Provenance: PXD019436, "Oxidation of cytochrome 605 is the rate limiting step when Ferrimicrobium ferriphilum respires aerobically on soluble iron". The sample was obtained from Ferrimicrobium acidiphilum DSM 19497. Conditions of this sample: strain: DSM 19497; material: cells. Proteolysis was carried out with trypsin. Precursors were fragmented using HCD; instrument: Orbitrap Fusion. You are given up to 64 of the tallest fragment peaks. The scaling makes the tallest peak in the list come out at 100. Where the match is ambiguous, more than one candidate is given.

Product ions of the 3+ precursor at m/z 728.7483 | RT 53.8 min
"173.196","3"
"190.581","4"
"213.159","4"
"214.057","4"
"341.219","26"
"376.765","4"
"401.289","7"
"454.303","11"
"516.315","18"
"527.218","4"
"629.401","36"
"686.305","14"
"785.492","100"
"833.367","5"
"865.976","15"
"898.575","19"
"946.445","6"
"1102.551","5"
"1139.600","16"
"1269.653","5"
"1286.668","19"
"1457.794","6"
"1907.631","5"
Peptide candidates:
1) VIQLPIGSESDFLGVIDLLR	fairly high, 90%
Elemental formula: C100H166N24O30
Theoretical neutral mass: 2183.2202 Da
Error: +1.3 ppm
Matched intensity: 80%
Backbone bonds with an ion: 9 of 19
Annotation:
"173.196","3" (n/a)
"190.581","4" (n/a)
"213.159","4" (b2)
"214.057","4" (n/a)
"341.219","26" (b3)
"376.765","4" (n/a)
"401.289","7" (y3)
"454.303","11" (b4)
"516.315","18" (y4)
"527.218","4" (n/a)
"629.401","36" (y5)
"686.305","14" (n/a)
"785.492","100" (y7)
"833.367","5" (n/a)
"865.976","15" (y16++)
"898.575","19" (y8)
"946.445","6" (n/a)
"1102.551","5" (n/a)
"1139.600","16" (b11)
"1269.653","5" (n/a)
"1286.668","19" (b12)
"1457.794","6" (n/a)
"1907.631","5" (n/a)